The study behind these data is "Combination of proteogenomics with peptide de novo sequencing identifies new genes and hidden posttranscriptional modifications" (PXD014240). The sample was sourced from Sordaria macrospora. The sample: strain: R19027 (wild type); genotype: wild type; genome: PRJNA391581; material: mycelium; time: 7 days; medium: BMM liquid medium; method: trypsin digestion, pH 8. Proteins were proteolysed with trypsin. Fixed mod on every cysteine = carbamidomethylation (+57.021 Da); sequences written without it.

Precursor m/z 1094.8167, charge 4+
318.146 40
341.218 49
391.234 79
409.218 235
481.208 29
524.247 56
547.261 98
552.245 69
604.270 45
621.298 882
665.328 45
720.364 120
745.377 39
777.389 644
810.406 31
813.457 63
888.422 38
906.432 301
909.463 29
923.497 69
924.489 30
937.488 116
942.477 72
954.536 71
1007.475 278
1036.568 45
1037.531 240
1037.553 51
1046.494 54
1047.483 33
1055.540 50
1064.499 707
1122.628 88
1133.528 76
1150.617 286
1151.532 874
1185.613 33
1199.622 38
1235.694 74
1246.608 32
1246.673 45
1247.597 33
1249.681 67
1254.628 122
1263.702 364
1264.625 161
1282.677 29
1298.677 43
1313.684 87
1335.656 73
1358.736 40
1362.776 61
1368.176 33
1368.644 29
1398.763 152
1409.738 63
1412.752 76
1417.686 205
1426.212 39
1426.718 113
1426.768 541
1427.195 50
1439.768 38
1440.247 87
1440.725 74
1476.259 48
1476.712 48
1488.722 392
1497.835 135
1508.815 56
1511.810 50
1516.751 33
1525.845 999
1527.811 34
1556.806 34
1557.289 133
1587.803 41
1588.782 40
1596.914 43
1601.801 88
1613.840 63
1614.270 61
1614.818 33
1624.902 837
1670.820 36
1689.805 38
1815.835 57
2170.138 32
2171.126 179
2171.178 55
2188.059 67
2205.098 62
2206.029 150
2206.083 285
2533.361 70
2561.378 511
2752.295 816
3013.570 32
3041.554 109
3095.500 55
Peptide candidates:
  INIKDTTHNLLYVVPTNPHPPPVPGYYALSGTEGVPDAYR | 99%
Mass error: +2.3 ppm
Matched intensity: 79%
Cleavages seen: 22 of 39
Protein's organism: Sordaria macrospora
Assigned peaks: y3 +AYR 409.218 | y4 +D 524.247 | y5 +P 621.298 | y6 +V 720.364 | y7 +G 777.389 | y8 +E 906.432 | y9 +T 1007.475 | y10 +G 1064.499 | y11 +S 1151.532 | y12 +L 1264.625 | y13 +A 1335.656 | y17 1815.835 | y21 2206.083 | y26 2752.295 | y27++ +V 1426.212 | y29++ +YV 1557.289 | y30++ +L 1613.840 | b3 +INI 341.218 | b8 923.497 | b9 +N 1037.531 | b10 +L 1150.617 | b11 +L 1263.702 | b12 +Y 1426.768 | b13 +V 1525.845 | b14 +V 1624.902 | b19 2171.178 | b23 2561.378 | b26++ +PGY 1439.768 | b27 +Y 3041.554 | b28++ +A 1556.806 | y5-NH3 604.270 | y8-H2O 888.422 | y10-H2O 1046.494 | y10-NH3 1047.483 | y11-H2O 1133.528 | y12-H2O 1246.608 | y12-NH3 1247.597 | y21-H2O 2188.059 | y26-NH3++ 1368.176 | y27-NH3++ 1417.686 | y29-H2O 3095.500 | b11-NH3 1246.673 | b12-NH3 1409.738 | b13-NH3 1508.815 | a10 1122.628 | a13 1497.835 | a14 1596.914 | internal-PGY 318.146 | internal-PPPV 391.234 | internal-PGYY 481.208 | internal-PTNPH 547.261 | internal-PGYYA 552.245 | internal-PGYYAL 665.328 | y27++ M+1 1426.718